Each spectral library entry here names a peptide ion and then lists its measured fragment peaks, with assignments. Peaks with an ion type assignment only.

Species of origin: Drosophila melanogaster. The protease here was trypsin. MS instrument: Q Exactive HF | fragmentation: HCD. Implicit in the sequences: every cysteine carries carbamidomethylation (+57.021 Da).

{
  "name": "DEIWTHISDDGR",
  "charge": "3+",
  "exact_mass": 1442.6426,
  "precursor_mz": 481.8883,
  "peakList": {"102.055": [310, "immonium E"], "110.072": [730, "immonium H"], "159.092": [294, "immonium W"], "175.119": [607, "y1"], "217.082": [999, "a2"], "232.141": [723, "y2"], "239.113": [334, "int TH"], "243.134": [195, "int EI"], "245.077": [693, "b2"], "347.167": [280, "y3"], "400.186": [509, "y7^2+"], "450.714": [233, "y8^2+"], "543.754": [223, "y9^2+"], "549.229": [737, "y5"], "662.312": [782, "y6"], "781.352": [219, "y7-18"], "799.370": [436, "y7"], "900.413": [325, "y8"]}
}
Estimated confidence: high

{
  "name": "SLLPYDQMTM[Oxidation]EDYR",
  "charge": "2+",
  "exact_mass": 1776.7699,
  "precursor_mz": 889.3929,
  "peakList": {"136.076": [129, "immonium Y"], "173.128": [800, "a2"], "175.119": [266, "y1"], "201.123": [791, "b2"], "233.128": [556, "int PY-28"], "261.123": [181, "int PY"], "314.208": [87, "b3"], "338.182": [999, "y2"], "376.149": [401, "int PYD"], "453.211": [70, "y3"], "504.208": [202, "int PYDQ"], "582.250": [82, "y4"], "635.249": [95, "int PYDQM"], "700.794": [241, "y11-64^2+"], "724.287": [95, "y11-17^2+"], "729.287": [74, "y5"], "732.795": [447, "y11^2+"], "766.333": [159, "y6-64"], "830.336": [339, "y6"], "897.383": [171, "y7-64"], "961.374": [270, "y7"], "1025.433": [183, "y8-64"], "1072.407": [94, "y8-17"], "1089.431": [192, "y8"], "1140.458": [241, "y9-64"], "1204.459": [417, "y9"], "1303.522": [187, "y10-64"], "1367.525": [254, "y10"], "1400.580": [710, "y11-64"], "1446.559": [60, "y11-18"], "1464.578": [541, "y11"]}
}
Estimated confidence: high

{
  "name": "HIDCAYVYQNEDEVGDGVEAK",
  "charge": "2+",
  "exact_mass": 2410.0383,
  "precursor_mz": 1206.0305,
  "peakList": {"218.149": [426, "y2"], "223.155": [983, "a2"], "251.150": [620, "b2"], "329.180": [232, "y3-18"], "347.192": [115, "y3"], "348.166": [248, "b3-18"], "366.177": [238, "b3"], "503.283": [860, "y5"], "526.208": [119, "b4"], "597.244": [451, "b5"], "675.329": [806, "y7"], "732.308": [284, "a6"], "760.310": [694, "b6"], "774.398": [293, "y8"], "831.382": [252, "a7"], "859.379": [999, "b7"], "903.440": [309, "y9"], "1018.471": [102, "y10"], "1022.438": [375, "b8"], "1150.485": [137, "b9"], "1261.552": [241, "y12"], "1372.579": [261, "y13-17"], "1389.605": [129, "y13"], "1508.611": [127, "b12"], "1637.656": [210, "b13"], "1651.736": [272, "y15"], "1736.716": [247, "b14"], "2046.858": [99, "b18-18"], "2160.895": [251, "y19"]}
}
Estimated confidence: high

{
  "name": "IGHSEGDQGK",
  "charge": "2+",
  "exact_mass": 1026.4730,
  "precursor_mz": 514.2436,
  "peakList": {"84.081": [211, "immonium K-17"], "86.097": [298, "immonium L/I"], "110.072": [999, "immonium H"], "129.102": [281, "y1-18"], "130.087": [102, "y1-17"], "147.113": [180, "y1"], "167.093": [73, "int GH-28"], "186.124": [73, "y2-18"], "195.088": [310, "int GH"], "204.134": [247, "y2"], "225.099": [94, "int HS"], "264.108": [46, "int GHS-18"], "282.119": [30, "int GHS"], "290.161": [78, "b3-18"], "308.172": [348, "b3"], "314.182": [148, "y3-18"], "315.165": [278, "y3-17"], "332.193": [276, "y3"], "395.204": [52, "b4"], "420.185": [228, "y8-18^2+"], "429.191": [673, "y8^2+"], "448.696": [185, "y9-18^2+"], "457.703": [391, "y9^2+"], "504.241": [188, "y5"], "615.269": [48, "y6-18"], "633.286": [154, "y6"], "678.284": [75, "b7-18"], "696.296": [117, "b7"], "702.301": [62, "y7-18"], "703.292": [59, "y7-17"], "720.317": [772, "y7"]}
}
Estimated confidence: high

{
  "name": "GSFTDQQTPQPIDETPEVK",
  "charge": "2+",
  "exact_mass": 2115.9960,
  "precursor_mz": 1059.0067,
  "peakList": {"226.118": [50, "int PQ"], "244.092": [54, "int DQ"], "246.181": [192, "y2"], "326.171": [132, "int PID"], "375.170": [43, "b4-18"], "472.276": [511, "y4"], "473.197": [44, "int TDQQ"], "490.194": [44, "b5-18"], "508.206": [53, "b5"], "556.261": [61, "int PIDET"], "573.323": [153, "y5"], "618.249": [49, "b6-18"], "636.258": [42, "b6"], "680.329": [41, "int PQPIDE"], "702.368": [122, "y6"], "817.394": [192, "y7"], "847.366": [64, "b8-18"], "1027.533": [491, "y9"], "1252.644": [999, "y11"], "1353.681": [335, "y12"], "1464.719": [71, "y13-17"]}
}
Estimated confidence: high